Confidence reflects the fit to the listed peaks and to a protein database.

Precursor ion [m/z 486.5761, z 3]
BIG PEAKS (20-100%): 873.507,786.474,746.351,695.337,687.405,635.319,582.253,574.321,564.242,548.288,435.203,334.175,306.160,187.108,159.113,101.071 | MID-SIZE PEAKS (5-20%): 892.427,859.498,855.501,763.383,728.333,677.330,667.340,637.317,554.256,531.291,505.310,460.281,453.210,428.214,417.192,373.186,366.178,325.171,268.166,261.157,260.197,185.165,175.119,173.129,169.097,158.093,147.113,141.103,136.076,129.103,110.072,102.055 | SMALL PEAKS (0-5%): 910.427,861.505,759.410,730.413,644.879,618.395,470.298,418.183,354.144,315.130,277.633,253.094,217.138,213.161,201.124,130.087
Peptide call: LDHSEIQSLEMR (0.99)
Modified residues: none; Monoisotopic mass: 1456.6980 Da; Precursor mass error: +5.8 ppm; Bond coverage: 9 of 11; Protein match: Uncharacterized protein (MMP0158, Q6M0W0); Neutral mass: 1456.706 Da; Order not shown by the fragments: L1-H3
Peak identities: 101.071 [Q immonium], 102.055 [E immonium], 110.072 [H immonium], 158.093 [y1-NH3], 175.119 [y1], 201.124 [a2], 253.094 [internal-DH], 306.160 [y2], 354.144 [internal-HSE], 366.178 [b3], 373.186 [y6-H2O²⁺], 417.192 [y3-H2O], 435.203 [y3], 453.210 [b4], 548.288 [y4], 554.256 [a5], 564.242 [b5-H2O], 582.253 [b5], 635.319 [y5], 667.340 [a6], 677.330 [b6-H2O], 695.337 [b6], 746.351 [y6-NH3], 763.383 [y6], 910.427 [b8]
Likely co-fragmented peptide: VSVLNAEIK (2+), giving 147.113 [y1], 187.108 [b2], 260.197 [y2], 460.281 [y4], 574.321 [y5], 687.405 [y6], 786.474 [y7], 873.507 [y8]

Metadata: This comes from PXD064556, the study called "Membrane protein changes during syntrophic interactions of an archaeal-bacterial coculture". Species listed for the study: Nitratidesulfovibrio vulgaris str. Hildenborough and Methanococcus maripaludis S2. Sample details: treatment: monoculture; material: whole cells; medium: CCMA medium, anaerobic, 37 °C; time: stationary phase. Cleavage enzyme: trypsin. Tandem mass spectra were obtained on Orbitrap Exploris 480 by means of HCD fragmentation.